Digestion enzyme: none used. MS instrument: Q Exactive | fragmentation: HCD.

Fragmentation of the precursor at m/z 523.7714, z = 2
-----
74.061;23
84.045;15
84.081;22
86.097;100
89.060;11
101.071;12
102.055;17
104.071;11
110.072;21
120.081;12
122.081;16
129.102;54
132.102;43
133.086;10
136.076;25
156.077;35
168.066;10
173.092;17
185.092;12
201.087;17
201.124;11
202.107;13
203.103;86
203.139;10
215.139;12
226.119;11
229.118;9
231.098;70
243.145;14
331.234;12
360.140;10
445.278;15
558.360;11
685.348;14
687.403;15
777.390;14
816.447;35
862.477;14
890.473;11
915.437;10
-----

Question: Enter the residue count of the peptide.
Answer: Residues: 9.

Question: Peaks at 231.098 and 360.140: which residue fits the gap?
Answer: The interval measures 129.042 and matches glutamate (E), residue mass 129.043.

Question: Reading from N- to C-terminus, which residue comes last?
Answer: Leucine or isoleucine, written L/I.

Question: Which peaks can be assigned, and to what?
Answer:
| m/z | ion |
|---|---|
| 74.061 | a1 |
| 84.045 | imm(E-H2O) |
| 84.081 | imm(K-NH3) |
| 86.097 | imm(L/I) |
| 102.055 | imm(E) |
| 132.102 | y1 |
| 203.103 | a2 |
| 203.139 | y2 |
| 231.098 | b2 |
| 243.145 | int NK |
| 331.234 | y3 |
| 360.140 | b3 |
| 445.278 | y4 |
| 558.360 | y5 |
| 687.403 | y6 |
| 816.447 | y7 |
| 915.437 | b8 |

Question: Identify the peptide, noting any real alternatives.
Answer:
1) TEEEINKAL: 99%

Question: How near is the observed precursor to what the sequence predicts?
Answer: The m/z should be 523.7719 in theory, so the error is -0.9 ppm.

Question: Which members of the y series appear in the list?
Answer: y1, y2, y3, y4, y5, y6 and y7.

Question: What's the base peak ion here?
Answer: The peak at m/z 86.097 is the ion imm(L/I), which here means the immonium ion of leucine or isoleucine.

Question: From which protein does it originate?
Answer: Kinetochore protein NDC80 homolog (NDC80, O14777), residues 468 to 476.